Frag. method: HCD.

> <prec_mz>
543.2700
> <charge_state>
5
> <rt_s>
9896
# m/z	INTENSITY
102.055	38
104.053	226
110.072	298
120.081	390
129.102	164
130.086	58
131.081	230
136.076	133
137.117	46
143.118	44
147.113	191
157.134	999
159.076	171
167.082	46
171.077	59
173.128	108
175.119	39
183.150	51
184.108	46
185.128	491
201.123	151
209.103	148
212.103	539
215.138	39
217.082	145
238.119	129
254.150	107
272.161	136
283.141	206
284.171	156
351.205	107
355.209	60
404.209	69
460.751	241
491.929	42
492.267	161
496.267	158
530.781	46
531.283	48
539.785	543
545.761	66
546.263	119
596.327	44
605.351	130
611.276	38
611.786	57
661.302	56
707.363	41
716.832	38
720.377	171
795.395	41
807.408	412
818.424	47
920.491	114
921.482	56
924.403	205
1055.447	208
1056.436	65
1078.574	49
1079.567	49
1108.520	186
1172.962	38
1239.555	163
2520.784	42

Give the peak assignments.
- a2, 157.134
- y10 2+, 539.785
- internal PN, 212.103
- b2, 185.128
- y7, 807.408
- immonium H, 110.072
- y8 2+, 460.751
- internal SA-CO, 131.081
- immonium M, 104.053
- internal PNA, 283.141
- y1, 147.113
- b11, 1108.520
- internal SA, 159.076
- y6, 720.377
- y1-H2O, 129.102
- b12, 1239.555
- y4, 492.267
- y9 2+, 496.267
- y2, 284.171
- internal LS, 201.123
- internal AH, 209.103
- internal TN(+0.98), 217.082
- internal ALS, 272.161
- y5, 605.351
- y8, 920.491
- internal LS-CO, 173.128
- internal ALS-H2O, 254.150
- y7 2+, 404.209
- b11-H2O 2+, 545.761
- y3, 355.209
- y1-NH3, 130.086
- y10-H2O 2+ isotope, 531.283
- y10-H2O 2+, 530.781
- internal PN-CO, 184.108
- y11 2+, 596.327
- y14 3+, 491.929
- internal LT, 215.138
- b14-H2O 2+, 716.832
- b12-H2O 2+, 611.276

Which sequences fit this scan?
ALTN(+0.98)AVAHVDDMPNALSALSDLHAHK [90%]

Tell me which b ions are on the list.
b2, b11 and b12.

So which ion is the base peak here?
For m/z 157.134, the assignment is a2: the first 2 residues (AL), charge 1+, minus CO.

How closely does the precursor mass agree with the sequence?
m/z calculated: 543.2740. Resulting error: -7.4 ppm.

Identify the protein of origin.
Hemoglobin subunit alpha (HBA1, P69905), residues 66 to 91.